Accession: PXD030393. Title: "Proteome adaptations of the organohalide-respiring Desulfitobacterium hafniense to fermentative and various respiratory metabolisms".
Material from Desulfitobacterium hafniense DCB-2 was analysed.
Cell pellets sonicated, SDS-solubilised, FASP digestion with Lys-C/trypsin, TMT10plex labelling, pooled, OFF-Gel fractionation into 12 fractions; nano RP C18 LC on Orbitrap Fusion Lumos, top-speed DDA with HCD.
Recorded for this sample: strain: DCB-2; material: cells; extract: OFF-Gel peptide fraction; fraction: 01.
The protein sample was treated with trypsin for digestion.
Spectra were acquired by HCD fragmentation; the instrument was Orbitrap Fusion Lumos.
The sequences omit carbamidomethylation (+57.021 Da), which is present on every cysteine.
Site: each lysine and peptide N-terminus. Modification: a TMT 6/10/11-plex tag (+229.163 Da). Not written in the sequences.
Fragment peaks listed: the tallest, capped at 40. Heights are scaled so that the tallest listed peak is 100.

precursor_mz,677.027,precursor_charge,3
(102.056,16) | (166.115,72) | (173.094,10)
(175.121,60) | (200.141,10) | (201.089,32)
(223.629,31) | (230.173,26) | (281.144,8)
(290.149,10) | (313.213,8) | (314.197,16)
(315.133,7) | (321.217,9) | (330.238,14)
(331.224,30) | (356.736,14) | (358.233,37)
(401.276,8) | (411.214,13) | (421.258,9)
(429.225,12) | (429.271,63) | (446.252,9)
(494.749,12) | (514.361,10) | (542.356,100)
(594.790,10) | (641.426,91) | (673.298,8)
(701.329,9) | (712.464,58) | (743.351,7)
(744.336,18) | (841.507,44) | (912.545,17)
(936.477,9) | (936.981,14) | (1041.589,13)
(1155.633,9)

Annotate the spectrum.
{"175.12": "y1 +R", "331.22": "y2 +R", "166.12": "y2^2", "446.25": "y3 +D", "223.63": "y3^2", "281.14": "y4^2 +D", "494.75": "y8^2", "594.79": "y10^2 +AE", "358.23": "b1 +Q", "429.27": "b2 +A", "542.36": "b3 +L", "641.43": "b4 +V", "712.46": "b5 +A", "841.51": "b6 +E", "912.55": "b7 +A", "1041.59": "b8 +E", "1155.63": "b9 +N", "313.21": "y2-18", "314.20": "y2-17", "429.23": "y3-17", "673.30": "y5-17", "743.35": "y6-18", "744.34": "y6-17", "330.24": "a1", "401.28": "a2", "514.36": "a3", "173.09": "internal AE-28", "201.09": "internal AE", "315.13": "internal AEN", "102.06": "imm(E)", "230.17": "whole tag"}

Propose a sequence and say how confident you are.
QALVAEAENIAEDDRR
How sure: high, 99%

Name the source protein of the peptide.
Methylthioribose-1-phosphate isomerase (mtnA, B8FRM1), residues 117 to 132.

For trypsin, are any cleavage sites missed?
1, C-terminal to R15.

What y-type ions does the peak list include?
y1, y2, y3, y4, y8 and y10.